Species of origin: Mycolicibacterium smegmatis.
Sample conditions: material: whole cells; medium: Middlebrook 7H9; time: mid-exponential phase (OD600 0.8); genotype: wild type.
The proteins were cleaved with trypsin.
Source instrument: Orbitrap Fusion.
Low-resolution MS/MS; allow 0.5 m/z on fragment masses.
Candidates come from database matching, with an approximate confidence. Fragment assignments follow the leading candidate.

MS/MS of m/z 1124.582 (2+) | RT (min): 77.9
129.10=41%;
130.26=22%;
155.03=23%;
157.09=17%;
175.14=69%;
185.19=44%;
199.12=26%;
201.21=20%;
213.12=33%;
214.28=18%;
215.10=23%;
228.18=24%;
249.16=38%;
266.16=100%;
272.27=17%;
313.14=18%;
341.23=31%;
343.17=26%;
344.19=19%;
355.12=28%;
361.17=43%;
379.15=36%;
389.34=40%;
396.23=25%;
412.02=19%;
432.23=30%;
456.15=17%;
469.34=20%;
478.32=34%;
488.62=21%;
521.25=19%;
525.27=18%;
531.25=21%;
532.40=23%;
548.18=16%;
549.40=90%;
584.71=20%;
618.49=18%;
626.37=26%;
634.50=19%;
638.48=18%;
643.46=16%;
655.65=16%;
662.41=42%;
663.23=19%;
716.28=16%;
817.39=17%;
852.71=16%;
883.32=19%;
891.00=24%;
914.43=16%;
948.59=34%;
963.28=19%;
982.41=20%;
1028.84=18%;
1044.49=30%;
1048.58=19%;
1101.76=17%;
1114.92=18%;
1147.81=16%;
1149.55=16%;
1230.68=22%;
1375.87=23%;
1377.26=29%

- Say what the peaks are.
  y1-H2O = 157.09 | y1 = 175.14 | b2-NH3 = 249.16 | b2 = 266.16 | b3-H2O = 361.17 | b3 = 379.15 | y3 = 389.34 | b4 = 478.32 | a5 = 521.25 | b5-H2O = 531.25 | b5-NH3 = 532.40 | b5 = 549.40 | a6 = 634.50 | b6 = 662.41 | b6+i = 663.23 | y9 = 1044.49 | y11 = 1230.68

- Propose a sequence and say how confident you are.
  HQIVALPGSDADEAQLVDTLR
Probability correct: 99%

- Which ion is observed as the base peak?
  The identity of the m/z 266.16 peak is b2: the first 2 residues (HQ), charge 1+.

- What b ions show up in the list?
  b2, b3, b4, b5 and b6.

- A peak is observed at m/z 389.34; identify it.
  m/z 389.34 represents y3, namely the last 3 residues (TLR), charge 1+.